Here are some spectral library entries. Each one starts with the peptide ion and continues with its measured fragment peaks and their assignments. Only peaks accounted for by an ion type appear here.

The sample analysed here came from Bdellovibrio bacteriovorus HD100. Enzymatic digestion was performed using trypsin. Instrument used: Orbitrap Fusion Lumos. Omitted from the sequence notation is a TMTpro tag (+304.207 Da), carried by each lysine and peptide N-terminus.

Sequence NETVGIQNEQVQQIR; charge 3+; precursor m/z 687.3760
175.119	13	y1
226.083	5	int NE-H2O
243.109	3	int QN
244.093	4	int NE
288.203	7	y2
356.194	4	int IQN
372.152	6	int QNE
416.262	14	y3
419.258	9	b1
520.305	2	a2
527.292	5	y4-NH3
544.320	29	y4
548.301	20	b2
562.795	6	y9-H2O^2
621.354	3	a3
631.338	20	b3-H2O
643.389	28	y5
649.348	45	b3
720.421	9	a4
730.407	6	b4-H2O
748.417	27	b4
754.423	5	y6-NH3
771.447	29	y6
787.427	4	b5-H2O
805.438	100	b5
882.480	5	y7-H2O
890.527	7	a6
900.489	20	y7
918.522	23	b6
997.508	7	y8-NH3
1014.533	39	y8
1046.581	8	b7
1124.578	4	y9-H2O
1125.566	17	y9-NH3
1142.591	24	y9
1295.673	5	y11-NH3
1312.700	6	y11
Conf.: firm

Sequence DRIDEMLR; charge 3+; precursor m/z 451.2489
271.176	8	y2-NH3
288.673	5	b2^2
305.214	100	intact tag
402.730	22	b4^2
419.244	16	y3
420.240	12	b1
466.752	28	y7^2
467.251	36	b5^2
532.771	15	b6^2
548.286	31	y4
559.314	12	b2-NH3
663.314	26	y5
759.371	4	y6-NH3
776.397	18	y6
Conf.: firm

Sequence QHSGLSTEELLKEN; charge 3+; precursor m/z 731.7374
285.669	8	b2^2
305.214	40	intact tag
320.180	8	b3-H2O^2
329.185	21	b3^2
348.691	22	b4-H2O^2
357.696	58	b4^2
414.238	46	b5^2
433.273	28	b1
448.748	34	b6-H2O^2
457.755	23	b6^2
499.271	22	b7-H2O^2
546.393	9	int LK
562.351	27	int KE
563.794	24	b8-H2O^2
570.331	22	b2
572.798	42	b8^2
628.314	15	b9-H2O^2
637.319	100	b9^2
657.363	12	b3
693.863	15	b10^2
714.382	9	b4
788.514	9	int ELLK
807.487	27	y4
827.467	16	b5
920.573	10	y5
1049.614	7	y6
Conf.: firm

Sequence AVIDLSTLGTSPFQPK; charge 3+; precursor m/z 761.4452
217.133	7	int PF-CO
229.118	2	int ID
245.128	7	int PF
274.690	3	y2^2
276.134	2	int FQ
305.213	3	intact tag
330.209	2	y3-NH3^2
373.186	12	int PFQ
376.251	8	b1
451.319	12	y1
460.779	4	y5^2
475.319	15	b2
548.371	100	y2
588.403	12	b3
658.419	5	y3-H2O
659.402	10	y3-NH3
676.430	5	y3
703.429	48	b4
788.519	1	a5
816.512	16	b5
823.496	3	y4
875.549	1	a6
885.534	9	b6-H2O
903.542	11	b6
920.550	19	y5
986.581	17	b7-H2O
1004.593	8	b7
1007.580	2	y6
1099.669	4	b8-H2O
1117.677	4	b8
1165.648	2	y8
1174.698	4	b9
1257.738	1	b10-H2O
1275.746	1	b10
1344.761	2	b11-H2O
Conf.: firm

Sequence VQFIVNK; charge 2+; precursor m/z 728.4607
305.213	45	intact tag
376.287	41	a1
404.282	100	b1
451.321	64	y1
532.342	68	b2
565.362	65	y2
651.413	12	a3
664.430	60	y3
679.409	71	b3
719.947	27	precursor-NH3^2
777.514	25	y4
792.494	98	b4
891.567	55	b5
924.586	38	y5
1052.642	65	y6
Conf.: firm